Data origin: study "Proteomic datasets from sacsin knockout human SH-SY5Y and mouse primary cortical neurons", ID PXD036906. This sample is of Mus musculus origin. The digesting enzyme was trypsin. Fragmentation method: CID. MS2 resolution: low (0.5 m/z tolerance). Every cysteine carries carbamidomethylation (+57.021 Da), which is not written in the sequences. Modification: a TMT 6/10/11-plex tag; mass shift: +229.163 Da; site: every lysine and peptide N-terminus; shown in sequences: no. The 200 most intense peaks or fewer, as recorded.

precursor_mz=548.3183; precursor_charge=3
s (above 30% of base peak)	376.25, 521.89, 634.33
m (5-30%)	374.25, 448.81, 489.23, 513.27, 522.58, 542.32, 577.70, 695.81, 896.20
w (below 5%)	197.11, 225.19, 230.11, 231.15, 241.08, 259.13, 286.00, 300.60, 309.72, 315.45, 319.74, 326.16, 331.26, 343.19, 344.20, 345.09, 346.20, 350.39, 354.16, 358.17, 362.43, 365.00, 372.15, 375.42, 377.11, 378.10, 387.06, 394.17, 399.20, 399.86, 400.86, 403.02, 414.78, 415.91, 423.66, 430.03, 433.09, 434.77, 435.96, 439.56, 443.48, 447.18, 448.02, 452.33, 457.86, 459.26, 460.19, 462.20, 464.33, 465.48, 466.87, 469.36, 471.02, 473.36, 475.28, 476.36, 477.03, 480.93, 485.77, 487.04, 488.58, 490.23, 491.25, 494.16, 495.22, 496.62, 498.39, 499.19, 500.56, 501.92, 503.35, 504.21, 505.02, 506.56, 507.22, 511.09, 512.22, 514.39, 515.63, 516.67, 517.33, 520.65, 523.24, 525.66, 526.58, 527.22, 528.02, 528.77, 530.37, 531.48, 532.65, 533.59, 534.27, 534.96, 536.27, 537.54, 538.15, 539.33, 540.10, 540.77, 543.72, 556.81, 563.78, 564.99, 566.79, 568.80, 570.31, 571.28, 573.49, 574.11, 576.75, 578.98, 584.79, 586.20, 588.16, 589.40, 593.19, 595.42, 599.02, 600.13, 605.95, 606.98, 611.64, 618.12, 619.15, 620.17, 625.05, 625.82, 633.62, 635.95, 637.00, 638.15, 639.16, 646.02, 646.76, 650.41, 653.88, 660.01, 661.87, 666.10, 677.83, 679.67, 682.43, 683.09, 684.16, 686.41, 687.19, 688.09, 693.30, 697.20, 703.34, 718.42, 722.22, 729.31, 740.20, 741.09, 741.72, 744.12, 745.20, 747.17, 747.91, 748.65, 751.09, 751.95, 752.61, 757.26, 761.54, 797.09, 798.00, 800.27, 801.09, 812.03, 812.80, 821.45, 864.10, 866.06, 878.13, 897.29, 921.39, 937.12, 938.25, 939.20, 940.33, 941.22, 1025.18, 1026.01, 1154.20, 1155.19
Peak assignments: 376.25 y1 +K, 489.23 y2 +I, 618.12 y3 +E, 747.17 y4 +E, 374.25 y4++, 896.20 b8, 448.81 b8++, 513.27 b9++ +E, 1154.20 b10 +E, 634.33 b11++ +I, 577.70 b10++ or y9-H2O++, 542.32 p-H2O+++, 377.11 y1 13C, 490.23 y2 13C, 619.15 y3 13C, 897.29 b8 13C, 1155.19 b10 13C
Best candidate: LGAGPDGVEEIK (99%)
Modifications: only the fixed ones; Molecular formula: C67[13C]8H125N15[15N]2O23; Calculated mass: 1641.9343 Da; Mass error: -0.8 ppm; Explained intensity: 42%; Bonds covered: 4 of 11; Protein match: Ribosomal protein S6 kinase alpha-3 (Rps6ka3, P18654); Protein positions: 311-322; Taxon: Mus musculus; Stretches of unproven order: L1-V8